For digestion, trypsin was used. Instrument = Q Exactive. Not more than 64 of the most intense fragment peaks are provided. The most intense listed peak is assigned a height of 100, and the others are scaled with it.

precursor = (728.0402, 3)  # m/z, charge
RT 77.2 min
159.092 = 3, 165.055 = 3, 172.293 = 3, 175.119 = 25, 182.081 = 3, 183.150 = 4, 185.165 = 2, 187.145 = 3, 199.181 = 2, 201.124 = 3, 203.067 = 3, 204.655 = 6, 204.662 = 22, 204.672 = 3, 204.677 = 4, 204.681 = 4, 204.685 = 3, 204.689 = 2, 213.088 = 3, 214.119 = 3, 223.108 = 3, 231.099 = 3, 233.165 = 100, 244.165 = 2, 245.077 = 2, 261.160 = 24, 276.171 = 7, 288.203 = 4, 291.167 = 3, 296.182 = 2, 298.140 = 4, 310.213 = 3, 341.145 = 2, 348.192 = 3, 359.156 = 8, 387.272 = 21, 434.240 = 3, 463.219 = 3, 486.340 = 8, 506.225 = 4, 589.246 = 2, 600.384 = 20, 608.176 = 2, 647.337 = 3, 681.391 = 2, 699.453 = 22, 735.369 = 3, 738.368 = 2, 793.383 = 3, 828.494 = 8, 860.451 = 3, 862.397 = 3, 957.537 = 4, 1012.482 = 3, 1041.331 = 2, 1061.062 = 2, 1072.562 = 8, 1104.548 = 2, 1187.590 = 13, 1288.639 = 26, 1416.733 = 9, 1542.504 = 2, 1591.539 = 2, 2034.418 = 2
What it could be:
* FLSDVGFKTDDEEVNVVIR	very strong
Chemical formula: C97H152N24O33 | Theoretical neutral mass: 2181.0954 Da | Share of listed intensity explained: 71% | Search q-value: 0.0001 | Measured neutral mass: 2181.099 Da | Order not shown by the fragments: F1-L2, V5-F7
Ions assigned:
159.092 = 3 "unknown", 165.055 = 3 "unknown", 172.293 = 3 "unknown", 175.119 = 25 "y1+", 182.081 = 3 "unknown", 183.150 = 4 "unknown", 185.165 = 2 "unknown", 187.145 = 3 "unknown", 199.181 = 2 "unknown", 201.124 = 3 "int LS", 203.067 = 3 "int SD", 204.655 = 6 "unknown", 204.662 = 22 "unknown", 204.672 = 3 "unknown", 204.677 = 4 "unknown", 204.681 = 4 "unknown", 204.685 = 3 "unknown", 204.689 = 2 "unknown", 213.088 = 3 "unknown", 214.119 = 3 "int VN", 223.108 = 3 "unknown", 231.099 = 3 "unknown", 233.165 = 100 "a2+", 244.165 = 2 "unknown", 245.077 = 2 "int DE", 261.160 = 24 "b2+", 276.171 = 7 "int FK", 288.203 = 4 "y2+", 291.167 = 3 "unknown", 296.182 = 2 "unknown", 298.140 = 4 "unknown", 310.213 = 3 "unknown", 341.145 = 2 "unknown", 348.192 = 3 "b3+", 359.156 = 8 "int SDVG", 387.272 = 21 "y3+", 434.240 = 3 "int GFKT", 463.219 = 3 "b4+", 486.340 = 8 "y4+", 506.225 = 4 "unknown", 589.246 = 2 "unknown", 600.384 = 20 "y5+", 608.176 = 2 "unknown", 647.337 = 3 "unknown", 681.391 = 2 "unknown", 699.453 = 22 "y6+", 735.369 = 3 "unknown", 738.368 = 2 "unknown", 793.383 = 3 "unknown", 828.494 = 8 "y7+", 860.451 = 3 "y15++", 862.397 = 3 "unknown", 957.537 = 4 "y8+", 1012.482 = 3 "unknown", 1041.331 = 2 "unknown", 1061.062 = 2 "unknown", 1072.562 = 8 "y9+", 1104.548 = 2 "unknown", 1187.590 = 13 "y10+", 1288.639 = 26 "y11+", 1416.733 = 9 "y12+", 1542.504 = 2 "unknown", 1591.539 = 2 "unknown", 2034.418 = 2 "unknown"